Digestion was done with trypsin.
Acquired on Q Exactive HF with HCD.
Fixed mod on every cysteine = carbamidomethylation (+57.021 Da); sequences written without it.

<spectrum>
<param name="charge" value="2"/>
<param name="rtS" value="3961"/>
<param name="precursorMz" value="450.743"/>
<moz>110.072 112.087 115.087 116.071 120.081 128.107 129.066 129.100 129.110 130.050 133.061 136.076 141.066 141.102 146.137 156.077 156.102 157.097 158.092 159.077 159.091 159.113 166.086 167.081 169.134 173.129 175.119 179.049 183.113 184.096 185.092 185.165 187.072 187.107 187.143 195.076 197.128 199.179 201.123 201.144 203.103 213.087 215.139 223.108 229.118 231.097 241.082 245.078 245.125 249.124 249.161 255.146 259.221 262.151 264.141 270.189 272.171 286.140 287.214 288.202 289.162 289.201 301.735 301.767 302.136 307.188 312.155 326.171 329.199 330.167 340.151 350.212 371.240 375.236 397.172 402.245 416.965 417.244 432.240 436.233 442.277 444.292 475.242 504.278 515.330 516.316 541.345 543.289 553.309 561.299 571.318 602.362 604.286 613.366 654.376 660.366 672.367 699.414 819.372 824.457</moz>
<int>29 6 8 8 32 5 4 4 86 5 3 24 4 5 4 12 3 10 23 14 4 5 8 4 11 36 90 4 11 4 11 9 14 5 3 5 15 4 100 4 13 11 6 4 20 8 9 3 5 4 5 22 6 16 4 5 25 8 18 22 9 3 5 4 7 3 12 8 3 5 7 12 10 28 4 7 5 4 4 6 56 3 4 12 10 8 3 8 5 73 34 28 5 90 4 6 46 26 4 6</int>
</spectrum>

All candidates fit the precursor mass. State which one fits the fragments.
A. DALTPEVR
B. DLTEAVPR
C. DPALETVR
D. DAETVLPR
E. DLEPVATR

The answer is B. Matched b and y ions stand at 2 for A, 8 for B, 4 for C, 3 for D and 4 for E.

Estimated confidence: very strong
Identified fragments: 175.119 [y1], 272.171 [y2], 371.240 [y3], 442.277 [y4], 571.318 [y5], 672.367 [y6], 229.118 [b2], 330.167 [b3], 158.092 [y1-NH3], 255.146 [y2-NH3], 553.309 [y5-H2O], 312.155 [b3-H2O], 201.123 [a2], 302.136 [internal TEA], 112.087 [Imm-R-NH3]